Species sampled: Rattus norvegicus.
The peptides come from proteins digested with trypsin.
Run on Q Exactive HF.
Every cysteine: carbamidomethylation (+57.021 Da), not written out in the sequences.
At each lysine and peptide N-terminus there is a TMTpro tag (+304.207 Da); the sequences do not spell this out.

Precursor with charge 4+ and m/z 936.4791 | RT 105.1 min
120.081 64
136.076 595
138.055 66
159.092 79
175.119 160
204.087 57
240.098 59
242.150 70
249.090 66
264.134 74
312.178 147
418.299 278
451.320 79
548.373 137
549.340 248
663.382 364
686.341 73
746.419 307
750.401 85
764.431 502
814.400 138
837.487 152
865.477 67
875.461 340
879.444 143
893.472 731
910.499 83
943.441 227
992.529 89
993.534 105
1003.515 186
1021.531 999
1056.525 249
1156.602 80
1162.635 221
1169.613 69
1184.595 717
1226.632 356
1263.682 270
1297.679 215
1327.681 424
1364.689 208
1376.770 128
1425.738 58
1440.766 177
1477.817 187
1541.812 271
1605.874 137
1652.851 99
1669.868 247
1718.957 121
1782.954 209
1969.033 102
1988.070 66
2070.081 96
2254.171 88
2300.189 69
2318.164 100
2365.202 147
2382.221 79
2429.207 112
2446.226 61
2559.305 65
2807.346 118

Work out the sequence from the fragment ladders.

The uncharged mass of the precursor at m/z 936.4791 (4+) is 3741.887 Da.

y series, C-terminal residue first, counted from water plus a proton (19.018):
y1 175.119: +156.101 = R
y2 312.178: +137.059 = H
y ion 686.341: +374.163 = an unassigned stretch
y ion 814.400: +128.059 = Q
y ion 943.441: +129.041 = E
y ion 1056.525: +113.084 = L/I
y ion 1169.613: +113.088 = L/I
y ion 1226.632: +57.019 = G
y ion 1327.681: +101.049 = T
y ion 1440.766: +113.085 = L/I
y ion 1541.812: +101.046 = T
y ion 1669.868: +128.056 = Q
y ion 1782.954: +113.086 = L/I
y ion 1969.033: +186.079 = W
y ion 2070.081: +101.048 = T
y ion 2318.164: +248.083 = possibly M(+15.99) + T
y ion 2446.226: +128.062 = Q
y ion 2559.305: +113.079 = L/I
Gap between the last y ion and the whole peptide (MH+): 1183.59 = an unassigned stretch

b series from the N-terminal end, starting value H+ (1.007):
b1 418.299: +417.292 = L/I with the terminal +304.21
b2 549.340: +131.041 = M
b3 663.382: +114.042 = N
b4 764.431: +101.049 = T
b5 893.472: +129.041 = E
b6 1021.531: +128.059 = Q
b7 1184.595: +163.064 = Y
b8 1297.679: +113.084 = L/I
b9 1425.738: +128.059 = Q

Combined: LMNTEQYLQ[gap 248.083]TWLQTLTGLLEQ[gap 374.163]HR. These steps give only the mass of each gap. L is written for L/I.

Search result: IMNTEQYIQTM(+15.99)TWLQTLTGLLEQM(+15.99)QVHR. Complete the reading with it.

248.083 Da is TM(+15.99), whose residues add up to 248.083.
374.163 Da is M(+15.99)QV, whose residues add up to 374.162.
Total: 3741.885 Da calculated, 3741.887 Da from the precursor.

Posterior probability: 99%
Interpreted peaks: 136.076 immonium Y | 159.092 immonium W | 175.119 y1 | 242.150 int(IQ) | 249.090 int(TM(+15.99)) | 312.178 y2 | 418.299 b1 | 549.340 b2 | 663.382 b3 | 686.341 y5 | 746.419 b4-H2O | 750.401 y6-CH4SO | 764.431 b4 | 814.400 y6 | 865.477 a5 | 875.461 b5-H2O | 879.444 y7-CH4SO | 893.472 b5 | 943.441 y7 | 992.529 y8-CH4SO | 993.534 a6 | 1003.515 b6-H2O | 1021.531 b6 | 1056.525 y8 | 1156.602 a7 | 1162.635 y10-CH4SO | 1169.613 y9 | 1184.595 b7 | 1226.632 y10 | 1263.682 y11-CH4SO | 1297.679 b8 | 1327.681 y11 | 1376.770 y12-CH4SO | 1425.738 b9 | 1440.766 y12 | 1477.817 y13-CH4SO | 1541.812 y13 | 1605.874 y14-CH4SO | 1652.851 y14-NH3 | 1669.868 y14 | 1718.957 y15-CH4SO | 1782.954 y15 | 1969.033 y16 | 2070.081 y17 | 2254.171 y19-CH4SO | 2318.164 y19 | 2382.221 y20-CH4SO | 2429.207 y20-NH3 | 2446.226 y20 | 2559.305 y21